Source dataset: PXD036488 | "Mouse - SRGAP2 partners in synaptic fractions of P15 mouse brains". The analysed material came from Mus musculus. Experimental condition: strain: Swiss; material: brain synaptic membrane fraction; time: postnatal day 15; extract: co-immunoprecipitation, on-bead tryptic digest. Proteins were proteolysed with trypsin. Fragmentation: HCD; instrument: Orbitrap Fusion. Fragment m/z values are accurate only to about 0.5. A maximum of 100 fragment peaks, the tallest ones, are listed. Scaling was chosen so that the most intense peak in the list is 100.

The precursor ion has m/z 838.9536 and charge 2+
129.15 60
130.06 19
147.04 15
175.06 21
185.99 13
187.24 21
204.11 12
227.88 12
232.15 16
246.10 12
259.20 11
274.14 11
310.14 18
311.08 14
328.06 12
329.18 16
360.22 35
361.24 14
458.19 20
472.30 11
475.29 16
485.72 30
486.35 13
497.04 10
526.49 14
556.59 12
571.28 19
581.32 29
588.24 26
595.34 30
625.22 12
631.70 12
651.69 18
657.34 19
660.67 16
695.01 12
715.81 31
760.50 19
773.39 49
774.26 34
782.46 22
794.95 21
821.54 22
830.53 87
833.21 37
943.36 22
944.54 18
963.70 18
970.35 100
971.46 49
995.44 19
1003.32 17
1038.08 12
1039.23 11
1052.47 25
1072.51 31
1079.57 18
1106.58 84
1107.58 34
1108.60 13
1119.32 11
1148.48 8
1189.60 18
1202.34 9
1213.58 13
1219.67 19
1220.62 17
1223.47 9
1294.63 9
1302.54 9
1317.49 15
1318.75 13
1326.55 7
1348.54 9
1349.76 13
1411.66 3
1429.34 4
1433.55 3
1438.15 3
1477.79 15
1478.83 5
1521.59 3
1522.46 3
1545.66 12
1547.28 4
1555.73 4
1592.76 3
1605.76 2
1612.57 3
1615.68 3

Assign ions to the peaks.
mz,ion
1106.58,y9
360.22,y3
1107.58,y9 M+1
1072.51,b9-NH3
588.24,y5
943.36,y8
175.06,y1
458.19,b4
571.28,b5
1219.67,y10
1220.62,y10 M+1
475.29,y4
232.15,y2
329.18,b3
1317.49,b11
1477.79,y12
472.30,y8++
1348.54,y11
1478.83,y12 M+1
1605.76,y13

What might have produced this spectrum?
AKEEIYNQLLDKGR
Conf.: 99%
Could also be: none found

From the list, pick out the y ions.
y1, y2, y3, y4, y5, y8, y9, y10, y11, y12 and y13.

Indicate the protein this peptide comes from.
Microtubule-actin cross-linking factor 1, isoforms 6/7 (Macf1, Q69ZZ9), residues 2303 to 2316.

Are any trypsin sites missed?
2 left uncut: after K2 and K12.

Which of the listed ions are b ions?
b3, b4, b5 and b11.